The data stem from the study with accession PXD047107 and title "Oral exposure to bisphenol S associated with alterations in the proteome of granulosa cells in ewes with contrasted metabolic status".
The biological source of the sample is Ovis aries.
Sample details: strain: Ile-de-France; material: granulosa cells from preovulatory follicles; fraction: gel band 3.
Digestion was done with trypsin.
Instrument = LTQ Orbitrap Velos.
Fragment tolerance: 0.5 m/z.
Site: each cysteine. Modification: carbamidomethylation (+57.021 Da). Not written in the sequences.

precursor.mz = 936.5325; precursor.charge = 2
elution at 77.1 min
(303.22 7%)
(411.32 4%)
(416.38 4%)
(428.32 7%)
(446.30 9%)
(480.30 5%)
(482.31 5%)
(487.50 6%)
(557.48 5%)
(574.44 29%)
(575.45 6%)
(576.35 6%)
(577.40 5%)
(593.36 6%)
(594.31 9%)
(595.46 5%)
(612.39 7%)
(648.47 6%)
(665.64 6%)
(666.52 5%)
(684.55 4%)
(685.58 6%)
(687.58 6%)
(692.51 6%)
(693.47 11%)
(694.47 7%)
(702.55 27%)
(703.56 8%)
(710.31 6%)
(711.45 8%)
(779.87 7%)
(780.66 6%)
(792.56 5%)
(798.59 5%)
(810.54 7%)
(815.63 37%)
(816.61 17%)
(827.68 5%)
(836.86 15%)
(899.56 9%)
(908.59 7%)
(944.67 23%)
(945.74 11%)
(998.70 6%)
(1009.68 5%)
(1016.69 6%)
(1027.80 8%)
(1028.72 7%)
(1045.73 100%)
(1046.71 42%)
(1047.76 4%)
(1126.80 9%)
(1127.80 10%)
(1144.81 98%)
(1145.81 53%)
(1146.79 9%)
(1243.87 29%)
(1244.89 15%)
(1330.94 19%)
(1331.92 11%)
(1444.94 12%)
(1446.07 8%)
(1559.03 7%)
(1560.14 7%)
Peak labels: y2 +RK 303.22, y3 +L 416.38, y4 +A 487.50, y5 +S 574.44, y6 +Q 702.55, y7 +L 815.63, y8 +E 944.67, y9 +T 1045.73, y10 +V 1144.81, y11 +V 1243.87, y12 +S 1330.94, y13 +N 1444.94, y14 +N 1559.03, y15++ +L 836.86, b4 428.32, y5-NH3 557.48, y6-H2O 684.55, y6-NH3 685.58, y7-NH3 798.59, y9-H2O 1027.80, y10-H2O 1126.80, y10-NH3 1127.80, b4-NH3 411.32, b6-NH3 612.39, b7-NH3 711.45, b8-NH3 810.54, y5 isotope 575.45, y6 isotope 703.56, y7 isotope 816.61, y8 isotope 945.74, y9 isotope 1046.71, y10 isotope 1145.81, y11 isotope 1244.89, y12 isotope 1331.92, y13 isotope 1446.07, y14 isotope 1560.14
Likeliest peptide: SLLNNSVVTELQSALRK, 0.99
PTMs: none
Elemental formula: C80H142N24O27
Monoisotopic mass: 1871.0476 Da
Precursor mass error: +1.5 ppm
Bonds covered: 14 of 16
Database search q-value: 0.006
Precursor neutral mass: 1871.050 Da
Peptide ends: one end was not made by the enzyme